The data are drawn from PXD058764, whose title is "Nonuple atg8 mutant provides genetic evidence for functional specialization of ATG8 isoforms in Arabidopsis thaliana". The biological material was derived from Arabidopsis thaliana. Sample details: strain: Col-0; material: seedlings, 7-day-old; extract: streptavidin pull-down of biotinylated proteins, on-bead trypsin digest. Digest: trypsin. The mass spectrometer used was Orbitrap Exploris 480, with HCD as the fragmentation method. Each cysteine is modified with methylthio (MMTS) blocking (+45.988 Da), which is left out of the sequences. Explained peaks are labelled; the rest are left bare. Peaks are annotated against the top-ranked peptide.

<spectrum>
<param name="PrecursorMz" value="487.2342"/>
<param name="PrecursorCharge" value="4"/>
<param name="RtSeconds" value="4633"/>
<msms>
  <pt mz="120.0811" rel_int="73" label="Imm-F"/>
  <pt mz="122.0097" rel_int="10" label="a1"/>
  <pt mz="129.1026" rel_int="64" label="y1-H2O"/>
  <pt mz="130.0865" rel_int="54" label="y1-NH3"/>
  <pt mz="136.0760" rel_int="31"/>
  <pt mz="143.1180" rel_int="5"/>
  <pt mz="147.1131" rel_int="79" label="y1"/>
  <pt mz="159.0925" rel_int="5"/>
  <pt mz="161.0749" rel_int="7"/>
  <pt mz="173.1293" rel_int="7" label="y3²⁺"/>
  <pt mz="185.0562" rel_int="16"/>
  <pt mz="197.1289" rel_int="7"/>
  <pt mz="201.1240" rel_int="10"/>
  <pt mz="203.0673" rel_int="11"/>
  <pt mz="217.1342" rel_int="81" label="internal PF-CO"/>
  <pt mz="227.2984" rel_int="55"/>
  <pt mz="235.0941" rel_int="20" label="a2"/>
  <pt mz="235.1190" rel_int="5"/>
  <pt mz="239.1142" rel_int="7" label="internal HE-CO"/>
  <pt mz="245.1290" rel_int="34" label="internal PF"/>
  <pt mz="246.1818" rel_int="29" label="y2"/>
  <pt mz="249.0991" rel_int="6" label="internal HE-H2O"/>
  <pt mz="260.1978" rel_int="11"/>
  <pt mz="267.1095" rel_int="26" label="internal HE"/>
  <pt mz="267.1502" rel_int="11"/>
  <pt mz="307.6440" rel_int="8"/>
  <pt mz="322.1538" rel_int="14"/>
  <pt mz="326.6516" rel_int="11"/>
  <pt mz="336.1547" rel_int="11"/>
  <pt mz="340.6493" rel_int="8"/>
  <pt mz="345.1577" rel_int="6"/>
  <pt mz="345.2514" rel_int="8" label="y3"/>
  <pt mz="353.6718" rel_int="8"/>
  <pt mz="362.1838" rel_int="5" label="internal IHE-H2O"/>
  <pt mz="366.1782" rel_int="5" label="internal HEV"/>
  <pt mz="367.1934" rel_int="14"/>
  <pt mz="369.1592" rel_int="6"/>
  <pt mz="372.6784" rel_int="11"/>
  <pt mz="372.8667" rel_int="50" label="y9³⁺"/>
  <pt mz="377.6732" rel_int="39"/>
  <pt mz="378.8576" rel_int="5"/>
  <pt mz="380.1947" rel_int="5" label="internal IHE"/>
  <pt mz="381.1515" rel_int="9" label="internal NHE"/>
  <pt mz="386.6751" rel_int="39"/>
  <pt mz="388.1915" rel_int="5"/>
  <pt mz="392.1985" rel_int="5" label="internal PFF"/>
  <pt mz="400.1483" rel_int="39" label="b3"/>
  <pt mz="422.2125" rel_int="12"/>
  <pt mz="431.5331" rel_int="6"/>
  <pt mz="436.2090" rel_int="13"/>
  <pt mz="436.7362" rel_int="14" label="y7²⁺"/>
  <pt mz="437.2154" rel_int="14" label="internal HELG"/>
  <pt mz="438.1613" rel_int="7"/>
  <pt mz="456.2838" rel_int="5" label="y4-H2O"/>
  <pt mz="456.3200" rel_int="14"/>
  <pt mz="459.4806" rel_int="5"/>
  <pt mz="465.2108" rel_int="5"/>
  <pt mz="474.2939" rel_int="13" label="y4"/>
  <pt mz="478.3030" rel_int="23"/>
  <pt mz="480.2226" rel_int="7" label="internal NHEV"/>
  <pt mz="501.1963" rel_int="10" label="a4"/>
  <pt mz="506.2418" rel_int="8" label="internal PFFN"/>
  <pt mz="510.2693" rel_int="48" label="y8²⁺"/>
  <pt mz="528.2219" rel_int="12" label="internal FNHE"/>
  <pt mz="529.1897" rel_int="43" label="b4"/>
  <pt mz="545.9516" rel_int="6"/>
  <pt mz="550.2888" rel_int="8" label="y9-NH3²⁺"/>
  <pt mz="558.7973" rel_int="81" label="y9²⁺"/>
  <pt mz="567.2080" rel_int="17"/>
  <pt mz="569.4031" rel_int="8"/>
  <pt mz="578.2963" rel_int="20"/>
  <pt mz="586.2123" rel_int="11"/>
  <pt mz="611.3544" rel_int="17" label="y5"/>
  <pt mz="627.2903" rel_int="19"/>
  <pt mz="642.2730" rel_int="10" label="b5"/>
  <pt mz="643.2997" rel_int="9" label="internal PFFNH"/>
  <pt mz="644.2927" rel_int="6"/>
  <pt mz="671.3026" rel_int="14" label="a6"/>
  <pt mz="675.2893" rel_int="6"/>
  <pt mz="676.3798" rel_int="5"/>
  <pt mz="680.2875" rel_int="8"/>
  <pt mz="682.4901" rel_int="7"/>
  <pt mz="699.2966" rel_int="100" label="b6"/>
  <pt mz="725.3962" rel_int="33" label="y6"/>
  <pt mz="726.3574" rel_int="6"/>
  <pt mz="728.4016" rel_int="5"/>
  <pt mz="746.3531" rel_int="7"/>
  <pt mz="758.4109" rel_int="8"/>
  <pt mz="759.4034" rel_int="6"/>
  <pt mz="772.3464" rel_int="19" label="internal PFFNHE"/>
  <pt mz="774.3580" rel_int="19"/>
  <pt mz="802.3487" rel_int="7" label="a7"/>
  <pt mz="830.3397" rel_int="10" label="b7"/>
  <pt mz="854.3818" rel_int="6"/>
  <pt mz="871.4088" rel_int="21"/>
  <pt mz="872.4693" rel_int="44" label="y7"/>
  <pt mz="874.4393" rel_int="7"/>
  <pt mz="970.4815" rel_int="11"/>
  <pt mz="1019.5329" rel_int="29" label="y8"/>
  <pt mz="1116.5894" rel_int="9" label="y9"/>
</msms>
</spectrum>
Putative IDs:
#1 CIHELGMPFFNHEVVK (prob. 0.99)
Elemental formula: C88H132N22O22S3
Theoretical neutral mass: 1944.9049 Da
Precursor error: +1.5 ppm
Share of listed intensity explained: 64%
Backbone bonds with an ion: 13 of 15
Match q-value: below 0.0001
Precursor neutral mass: 1944.908 Da
Stretches of unproven order: C1-H3